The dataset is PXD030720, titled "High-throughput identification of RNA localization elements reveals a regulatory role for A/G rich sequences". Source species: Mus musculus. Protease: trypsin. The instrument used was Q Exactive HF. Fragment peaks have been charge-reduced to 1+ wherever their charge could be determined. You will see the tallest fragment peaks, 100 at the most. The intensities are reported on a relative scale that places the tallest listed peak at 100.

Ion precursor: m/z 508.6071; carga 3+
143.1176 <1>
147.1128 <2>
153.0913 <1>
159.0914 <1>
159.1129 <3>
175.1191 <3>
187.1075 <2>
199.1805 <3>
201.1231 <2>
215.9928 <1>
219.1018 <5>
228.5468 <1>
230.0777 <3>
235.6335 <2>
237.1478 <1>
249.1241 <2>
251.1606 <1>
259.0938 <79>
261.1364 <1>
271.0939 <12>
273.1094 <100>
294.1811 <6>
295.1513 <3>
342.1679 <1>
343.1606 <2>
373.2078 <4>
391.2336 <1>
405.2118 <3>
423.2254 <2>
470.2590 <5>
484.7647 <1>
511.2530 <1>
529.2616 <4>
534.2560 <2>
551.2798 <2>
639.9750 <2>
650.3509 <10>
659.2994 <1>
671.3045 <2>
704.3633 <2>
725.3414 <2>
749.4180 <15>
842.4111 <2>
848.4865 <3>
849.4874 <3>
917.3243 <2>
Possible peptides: {"SVDNLFVVVQEFK": "99%"}
Chemical formula: C71H110N16O21
Theoretical neutral mass: 1522.8031 Da
Error: -2.4 ppm
Intensity explained: 19%
Measured neutral mass: 1522.799 Da
Order taken from the database: S1-V2, D3-L5
Peak identities: 147.1128 y1; 159.1129 a2; 187.1075 b2; 294.1811 y2; 405.2118 y3-18; 423.2254 y3; 511.2530 b5-18; 529.2616 b5; 534.2560 y4-17; 551.2798 y4; 650.3509 y5; 659.2994 b6-17; 749.4180 y6; 848.4865 y7